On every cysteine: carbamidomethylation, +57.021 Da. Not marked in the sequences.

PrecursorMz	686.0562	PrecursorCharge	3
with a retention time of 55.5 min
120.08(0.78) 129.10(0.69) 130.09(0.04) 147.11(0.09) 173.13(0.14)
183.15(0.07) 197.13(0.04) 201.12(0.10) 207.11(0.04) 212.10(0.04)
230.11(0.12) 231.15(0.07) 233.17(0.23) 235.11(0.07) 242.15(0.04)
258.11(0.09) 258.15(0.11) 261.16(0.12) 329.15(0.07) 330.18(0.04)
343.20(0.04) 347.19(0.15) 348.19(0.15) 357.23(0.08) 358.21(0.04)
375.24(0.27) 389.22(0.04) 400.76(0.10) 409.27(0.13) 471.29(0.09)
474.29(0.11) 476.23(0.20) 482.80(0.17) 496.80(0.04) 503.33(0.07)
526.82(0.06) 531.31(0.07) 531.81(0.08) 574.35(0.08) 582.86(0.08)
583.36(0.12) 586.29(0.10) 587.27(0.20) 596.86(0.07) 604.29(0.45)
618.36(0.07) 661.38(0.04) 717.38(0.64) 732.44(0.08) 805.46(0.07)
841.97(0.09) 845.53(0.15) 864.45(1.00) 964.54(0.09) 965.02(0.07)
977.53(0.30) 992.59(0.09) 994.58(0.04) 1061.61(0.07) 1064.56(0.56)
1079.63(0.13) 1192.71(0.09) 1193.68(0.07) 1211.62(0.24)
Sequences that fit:
1) KFVKTQLFSLFIQEAEK 99%
PTMs: none
Formula: C98H154N22O26
Calculated mass: 2055.1405 Da
Precursor error: +3.1 ppm
Intensity explained: 85%
Species: Homo sapiens
Neutral mass: 2055.147 Da
Labelled peaks: {"F immonium": 120.08, "y1-H2O": 129.10, "y1-NH3": 130.09, "y1": 147.11, "int. SL-CO": 173.13, "int. SL": 201.12, "int. FS-CO": 207.11, "int. TQ-H2O": 212.10, "int. TQ": 230.11, "int. LF-CO": 233.17, "int. FS": 235.11, "int. QL": 242.15, "int. QE": 258.11, "y2-H2O": 258.15, "int. LF": 261.16, "int. QEA": 329.15, "int. LFS-H2O": 330.18, "int. TQL": 343.20, "y3": 347.19, "int. LFS": 348.19, "b3-H2O": 357.23, "b3-NH3": 358.21, "b3": 375.24, "int. QLF": 389.22, "int. KTQL": 471.29, "y4": 476.23, "b8²⁺": 496.80, "b4": 503.33, "b9-H2O²⁺": 531.31, "b9-NH3²⁺": 531.81, "y5-H2O": 586.29, "y5-NH3": 587.27, "b10²⁺": 596.86, "y5": 604.29, "b11-H2O²⁺": 661.38, "y6": 717.38, "b6": 732.44, "b7": 845.53, "y7": 864.45, "y16²⁺": 964.54, "y8": 977.53, "b8": 992.59, "b9-H2O": 1061.61, "y9": 1064.56, "b9": 1079.63, "b10": 1192.71, "y10": 1211.62}

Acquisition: The sample material stems from Homo sapiens. The protein sample was treated with trypsin for digestion. These are HCD spectra.